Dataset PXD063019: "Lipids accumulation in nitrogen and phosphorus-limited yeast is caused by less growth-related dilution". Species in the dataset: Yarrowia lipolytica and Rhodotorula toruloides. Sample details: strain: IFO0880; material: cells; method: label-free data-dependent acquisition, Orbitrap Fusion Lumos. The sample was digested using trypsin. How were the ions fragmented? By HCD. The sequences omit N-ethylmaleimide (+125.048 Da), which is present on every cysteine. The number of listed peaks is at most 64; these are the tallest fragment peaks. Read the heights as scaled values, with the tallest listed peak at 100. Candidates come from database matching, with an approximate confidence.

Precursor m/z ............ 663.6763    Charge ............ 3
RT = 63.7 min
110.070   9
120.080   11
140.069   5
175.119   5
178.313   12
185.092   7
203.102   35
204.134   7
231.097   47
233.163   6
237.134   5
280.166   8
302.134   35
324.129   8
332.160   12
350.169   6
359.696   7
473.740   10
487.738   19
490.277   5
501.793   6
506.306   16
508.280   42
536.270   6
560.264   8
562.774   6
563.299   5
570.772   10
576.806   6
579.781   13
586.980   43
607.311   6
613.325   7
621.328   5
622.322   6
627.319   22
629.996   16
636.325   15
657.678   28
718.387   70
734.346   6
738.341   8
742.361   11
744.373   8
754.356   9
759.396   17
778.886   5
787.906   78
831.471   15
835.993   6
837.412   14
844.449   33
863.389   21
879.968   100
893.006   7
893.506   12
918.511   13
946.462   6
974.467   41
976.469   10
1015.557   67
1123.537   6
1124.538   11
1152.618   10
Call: TEALGHEVHPSLPDFALR
Confidence: very high, 99%
Calculated monoisotopic mass: 1988.0116 Da
Intensity explained: 79%
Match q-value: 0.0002
From protein: tRNA (guanine(37)-N1)-methyltransferase (FGENESH: predicted gene_9.475, A0A0K3CK22)
Taxon: Rhodotorula toruloides
Neutral mass: 1988.007 Da
Specificity: one end was not made by the enzyme
Ion assignments: [(110.070, "immonium H"), (120.080, "immonium F"), (175.119, "y1"), (185.092, "int. PS"), (203.102, "a2"), (231.097, "b2"), (237.134, "int. VH"), (302.134, "b3"), (324.129, "int. GHE"), (359.696, "y6 2+"), (487.738, "b9 2+"), (506.306, "y4"), (508.280, "y9 2+"), (563.299, "y15 3+"), (570.772, "b11-H2O 2+"), (576.806, "y10 2+"), (579.781, "b11 2+"), (586.980, "y16 3+"), (627.319, "b12-H2O 2+"), (629.996, "y17 3+"), (636.325, "b12 2+"), (657.678, "p-H2O 3+"), (718.387, "y6"), (738.341, "b7"), (742.361, "b14 2+"), (759.396, "y13 2+"), (787.906, "y14 2+"), (831.471, "y7"), (837.412, "b8"), (844.449, "y15 2+"), (879.968, "y16 2+"), (918.511, "y8"), (974.467, "b9"), (1015.557, "y9"), (1152.618, "y10")]